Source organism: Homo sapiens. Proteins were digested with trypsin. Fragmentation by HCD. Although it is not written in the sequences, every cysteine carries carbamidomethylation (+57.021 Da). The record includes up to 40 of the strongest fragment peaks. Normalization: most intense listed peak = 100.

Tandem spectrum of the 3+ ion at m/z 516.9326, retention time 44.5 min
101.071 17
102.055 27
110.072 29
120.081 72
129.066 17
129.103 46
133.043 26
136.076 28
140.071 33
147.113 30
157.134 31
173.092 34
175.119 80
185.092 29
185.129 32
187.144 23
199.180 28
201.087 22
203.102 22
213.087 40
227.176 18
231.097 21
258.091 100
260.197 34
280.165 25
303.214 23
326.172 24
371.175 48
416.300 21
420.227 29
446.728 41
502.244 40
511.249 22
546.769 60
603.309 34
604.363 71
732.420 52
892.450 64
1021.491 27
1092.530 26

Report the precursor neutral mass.
It is 1547.776 Da, since (m/z − 1.00728) × 3 gives that value.

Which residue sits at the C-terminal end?
R, that is, arginine.

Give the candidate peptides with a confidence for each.
ETILAECQGMIKR
Reliability: confident, 99%

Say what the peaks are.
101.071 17 imm. Q
102.055 27 a1
110.072 29 n/a
120.081 72 n/a
129.066 17 n/a
129.103 46 n/a
133.043 26 imm. C(cam)
136.076 28 n/a
140.071 33 n/a
147.113 30 n/a
157.134 31 int LA-CO
173.092 34 int AE-CO
175.119 80 y1
185.092 29 n/a
185.129 32 int LA
187.144 23 n/a
199.180 28 int IL-CO
201.087 22 int AE
203.102 22 a2
213.087 40 b2-H2O
227.176 18 int IL
231.097 21 b2
258.091 100 n/a
260.197 34 n/a
280.165 25 n/a
303.214 23 y2
326.172 24 b3-H2O
371.175 48 n/a
416.300 21 y3
420.227 29 n/a
446.728 41 y7++
502.244 40 y8-H2O++
511.249 22 y8++
546.769 60 y9++
603.309 34 y10++
604.363 71 y5
732.420 52 y6
892.450 64 y7
1021.491 27 y8
1092.530 26 y9

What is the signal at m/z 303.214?
Peak m/z 303.214 -> y2: the last 2 residues (KR), charge 1+.

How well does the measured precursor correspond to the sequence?
Calculation gives m/z 516.9339, hence an error of -2.6 ppm.

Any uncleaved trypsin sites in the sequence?
Missed sites: 1, after K12.